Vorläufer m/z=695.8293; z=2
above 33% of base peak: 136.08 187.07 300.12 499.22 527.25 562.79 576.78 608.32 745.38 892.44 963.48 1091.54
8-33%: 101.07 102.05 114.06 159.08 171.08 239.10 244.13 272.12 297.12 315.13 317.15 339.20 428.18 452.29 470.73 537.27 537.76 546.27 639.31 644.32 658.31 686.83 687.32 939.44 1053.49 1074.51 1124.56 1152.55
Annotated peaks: 239.10 [y2 +YG]; 608.32 [y6]; 745.38 [y7 +H]; 892.44 [y8 +F]; 963.48 [y9 +A]; 1091.54 [y10 +Q]; 546.27 [y10 2+]; 639.31 [y12 2+ +GE]; 114.06 [b1 +[+42.0106]-A]; 171.08 [b2 +G]; 300.12 [b3 +E]; 428.18 [b4 +Q]; 499.22 [b5 +A]; 939.44 [b8 +FHR]; 1053.49 [b10 +GG]; 527.25 [b10 2+]; 1152.55 [b11 +V]; 576.78 [b11 2+]; 658.31 [b12 2+ +Y]; 1074.51 [y10-NH3]; 537.76 [y10-NH3 2+]; 272.12 [a3]; 1124.56 [a11]; 686.83 [prec-H2O 2+]; 687.32 [prec-NH3 2+]; 159.08 [int GE-CO]; 187.07 [int GE]; 297.12 [int GEQ-H2O]; 315.13 [int GEQ]; 101.07 [Imm-Q]; 102.05 [Imm-E]; 136.08 [Imm-Y]
Proposed sequence: [+42.0106]-AGEQAFHRGGVYG
Confidence in the match: very high
Mods: acetylation on the N-terminus | Elemental formula: C61H87N19O19 | Calculated mass: 1389.6426 Da | Mass error: +1.1 ppm | Explained intensity: 87% | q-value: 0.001 | Protein match: Oleosin (LOC123396135, F2E8X4) | Location: 2-14 | Protein's organism: Hordeum vulgare | Precursor neutral mass: 1389.644 Da

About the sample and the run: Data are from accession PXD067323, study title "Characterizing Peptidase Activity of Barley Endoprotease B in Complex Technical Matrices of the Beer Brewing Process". Species in the dataset: Hordeum vulgare subsp. vulgare and Komagataella phaffii. The study characterises the cleavage specificity of recombinant barley endoprotease B, secreted by Komagataella phaffii, in four brewing matrices (raw barley, malt, wort and beer). Matrix extracts were incubated in triplicate with the enzyme or with water as a reference. Released peptides were analysed by peptidomics to derive cleavage motifs and gluten peptide hydrolysis. Protease digestion: not performed. The peptide ions were fragmented by HCD; the mass spectrometer was Orbitrap Fusion Lumos.